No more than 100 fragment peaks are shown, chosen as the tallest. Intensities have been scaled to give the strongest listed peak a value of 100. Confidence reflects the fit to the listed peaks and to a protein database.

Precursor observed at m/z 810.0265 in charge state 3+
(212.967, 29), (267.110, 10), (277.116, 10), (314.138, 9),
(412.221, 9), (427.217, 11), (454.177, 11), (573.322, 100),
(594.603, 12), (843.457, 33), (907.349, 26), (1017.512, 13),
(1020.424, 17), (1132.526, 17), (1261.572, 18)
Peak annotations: 573.32 y5 | 843.46 y8 +GNV | 1017.51 y9 +C[Propionamide] | 1132.53 y10 +D | 1261.57 y11 +E | 907.35 b8 | 454.18 b8(2+) | 1020.42 b9 +I | 314.14 b6-H2O(2+) | 277.12 internal FE | 427.22 internal PSEL
Ranked matches:
1) DSAQKDDM[Oxidation]IFEDC[Propionamide]GNVPSELK [highly likely]
Mods: oxidation on M8 and propionamide on C13
Chemical formula: C100H158N26O40S2
Matched intensity: 82%
Backbone bonds with an ion: 7 of 20
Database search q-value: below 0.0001
Source protein: Sodium/potassium-transporting ATPase subunit beta (ATP1B1, G3MWR4)
Protein positions: 114-134
Species: Bos taurus
Neutral mass: 2427.058 Da

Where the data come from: The sample derives from Bos taurus. Sample details: strain: German Holstein; material: kidney cortex and medulla; medium: total mixed ration, 15% crude protein. The digestion used trypsin. Instrument | Q Exactive HF.